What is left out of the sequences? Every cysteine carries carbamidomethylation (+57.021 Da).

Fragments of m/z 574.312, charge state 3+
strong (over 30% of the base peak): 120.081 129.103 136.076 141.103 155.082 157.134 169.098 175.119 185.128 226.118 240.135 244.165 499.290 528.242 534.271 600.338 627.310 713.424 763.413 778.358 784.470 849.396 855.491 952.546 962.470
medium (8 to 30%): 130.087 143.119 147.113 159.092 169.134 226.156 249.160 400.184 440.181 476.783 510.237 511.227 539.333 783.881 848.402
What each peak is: y(1)-H2O = 129.103 | y(1)-NH3 = 130.087 | AP-CO internal = 141.103 | y(1) = 147.113 | AI-CO internal = 157.134 | AP internal = 169.098 | AI internal = 185.128 | y(2)-H2O = 226.156 | AAP internal = 240.135 | y(2) = 244.165 | b(5)-NH3 = 440.181 | y(10)++ = 476.783 | y(5) = 499.290 | b(6)-H2O = 510.237 | b(6) = 528.242 | y(6) = 600.338 | b(7) = 627.310 | y(7) = 713.424 | y(8) = 784.470 | b(10)-NH3 = 849.396 | y(9) = 855.491 | y(10) = 952.546
Best match: QDAAAAVAAPAAITPSAPK
Match probability: 0.99
Lower-ranked matches: none close
Modifications: none; Formula: C75H125N21O25; Theoretical neutral mass: 1719.9155 Da; Explained intensity: 60%; Backbone bonds with an ion: 10 of 18; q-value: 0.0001; Precursor neutral mass: 1719.914 Da; Order taken from the database: Q1-A6, P15-A17

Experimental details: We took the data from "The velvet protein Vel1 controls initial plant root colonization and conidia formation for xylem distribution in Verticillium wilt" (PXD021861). The sample is from Verticillium dahliae JR2. The sample: strain: JR2; material: mycelium; medium: potato dextrose medium; time: 72 h growth; extract: GFP-Trap affinity pull-down. enzyme=trypsin. Mass spectrometer used: Q Exactive HF. Multiply charged fragments may be listed at their singly charged m/z, since the data were charge-deconvoluted.